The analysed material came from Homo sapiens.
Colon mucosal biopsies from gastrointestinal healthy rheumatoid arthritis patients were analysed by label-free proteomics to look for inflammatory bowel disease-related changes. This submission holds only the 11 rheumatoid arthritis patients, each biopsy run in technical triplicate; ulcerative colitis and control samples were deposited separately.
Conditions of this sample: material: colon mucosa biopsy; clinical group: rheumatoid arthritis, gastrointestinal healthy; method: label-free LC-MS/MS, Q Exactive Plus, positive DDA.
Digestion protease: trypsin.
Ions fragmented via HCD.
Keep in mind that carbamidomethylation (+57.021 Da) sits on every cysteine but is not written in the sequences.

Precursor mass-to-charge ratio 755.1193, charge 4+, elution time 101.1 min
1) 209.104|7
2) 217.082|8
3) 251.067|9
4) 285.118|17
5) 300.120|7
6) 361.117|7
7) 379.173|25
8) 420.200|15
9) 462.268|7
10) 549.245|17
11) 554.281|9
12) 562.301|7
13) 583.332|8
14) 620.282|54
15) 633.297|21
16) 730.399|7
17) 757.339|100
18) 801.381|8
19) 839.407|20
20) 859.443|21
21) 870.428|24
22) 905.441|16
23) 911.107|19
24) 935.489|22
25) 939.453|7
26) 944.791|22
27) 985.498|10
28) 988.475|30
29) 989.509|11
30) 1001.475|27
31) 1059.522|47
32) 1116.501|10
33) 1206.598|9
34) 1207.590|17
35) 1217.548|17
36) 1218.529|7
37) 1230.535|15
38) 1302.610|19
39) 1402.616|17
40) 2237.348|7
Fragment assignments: {"757.34": "y6", "620.28": "y5", "1001.48": "y8", "379.17": "y6++", "870.43": "y7", "944.79": "y25+++", "911.11": "y24+++", "1402.62": "y12", "549.25": "y4", "1230.54": "y10", "420.20": "y3", "1116.50": "y9", "801.38": "y21+++", "217.08": "SE internal", "361.12": "NDM internal", "209.10": "HA internal"}
Likeliest peptide: ALTSELANARDESKKTANDMIHAENMR isolated at M+1 (strong)
Mods: none
Calculated mass: 3015.4502 Da
Explained intensity: 52%
Cleavages seen: 12 of 26
Source protein: Moesin (MSN, P26038)
Protein positions: 524-550
Observed mass: 3016.448 Da (M+1 peak)
Order not shown by the fragments: A1-L2, S4-L6, A7-K15, T16-A17, N25-R27